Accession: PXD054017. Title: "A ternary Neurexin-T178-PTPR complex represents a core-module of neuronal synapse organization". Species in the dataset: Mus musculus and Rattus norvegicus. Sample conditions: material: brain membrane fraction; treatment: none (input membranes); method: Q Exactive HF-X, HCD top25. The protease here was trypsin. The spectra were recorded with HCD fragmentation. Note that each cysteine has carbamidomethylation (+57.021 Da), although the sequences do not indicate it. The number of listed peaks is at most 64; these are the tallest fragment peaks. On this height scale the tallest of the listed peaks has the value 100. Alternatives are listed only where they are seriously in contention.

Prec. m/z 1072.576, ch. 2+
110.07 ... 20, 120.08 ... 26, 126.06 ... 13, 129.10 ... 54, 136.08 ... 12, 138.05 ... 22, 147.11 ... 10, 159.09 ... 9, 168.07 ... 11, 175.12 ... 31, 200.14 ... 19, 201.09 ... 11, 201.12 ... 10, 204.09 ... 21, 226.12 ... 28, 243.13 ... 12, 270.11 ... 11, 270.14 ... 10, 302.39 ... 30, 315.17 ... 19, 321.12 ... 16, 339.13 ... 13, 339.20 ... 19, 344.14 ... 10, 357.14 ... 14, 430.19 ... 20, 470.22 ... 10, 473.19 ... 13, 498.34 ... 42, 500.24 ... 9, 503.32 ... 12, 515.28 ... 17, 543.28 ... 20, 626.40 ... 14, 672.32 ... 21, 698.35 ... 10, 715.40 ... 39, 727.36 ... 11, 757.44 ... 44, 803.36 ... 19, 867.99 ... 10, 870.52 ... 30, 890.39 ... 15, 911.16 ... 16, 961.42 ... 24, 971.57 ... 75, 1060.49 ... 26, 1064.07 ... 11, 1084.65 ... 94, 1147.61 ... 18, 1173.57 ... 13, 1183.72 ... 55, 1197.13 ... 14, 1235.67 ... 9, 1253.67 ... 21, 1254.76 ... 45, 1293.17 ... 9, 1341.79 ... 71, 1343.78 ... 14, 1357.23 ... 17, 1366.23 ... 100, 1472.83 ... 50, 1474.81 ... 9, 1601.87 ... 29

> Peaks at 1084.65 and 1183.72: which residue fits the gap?
Delta = 99.07; match: valine (V) (residue mass 99.07).

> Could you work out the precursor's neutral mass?
Mass (neutral) 2143.137 Da, computed as (m/z − 1.00728) × 2.

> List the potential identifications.
AKDDLEMSAVITIMQPILR
Confidence in the match: 99%

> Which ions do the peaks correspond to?
175.12 -> y1 +R, 498.34 -> y4 +PIL, 626.40 -> y5 +Q, 757.44 -> y6 +M, 870.52 -> y7 +I, 971.57 -> y8 +T, 1084.65 -> y9 +I, 1183.72 -> y10 +V, 1254.76 -> y11 +A, 1341.79 -> y12 +S, 1472.83 -> y13 +M, 1601.87 -> y14 +E, 200.14 -> b2 +AK, 315.17 -> b3 +D, 430.19 -> b4 +D, 543.28 -> b5 +L, 672.32 -> b6 +E, 803.36 -> b7 +M, 890.39 -> b8 +S, 961.42 -> b9 +A, 1060.49 -> b10 +V, 1173.57 -> b11 +I, 515.28 -> a5, 1064.07 -> precursor-NH3²⁺, 226.12 -> internal QP, 243.13 -> internal LE, 339.20 -> internal QPI, 344.14 -> internal DDL, 473.19 -> internal DDLE

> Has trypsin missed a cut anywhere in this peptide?
Cleavage did not occur after K2; the total is 1.

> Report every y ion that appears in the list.
y1, y4, y5, y6, y7, y8, y9, y10, y11, y12, y13 and y14.

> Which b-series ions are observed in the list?
b2, b3, b4, b5, b6, b7, b8, b9, b10 and b11.

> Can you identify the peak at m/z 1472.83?
What appears at m/z 1472.83 is y13, namely the last 13 residues (MSAVITIMQPILR), charge 1+.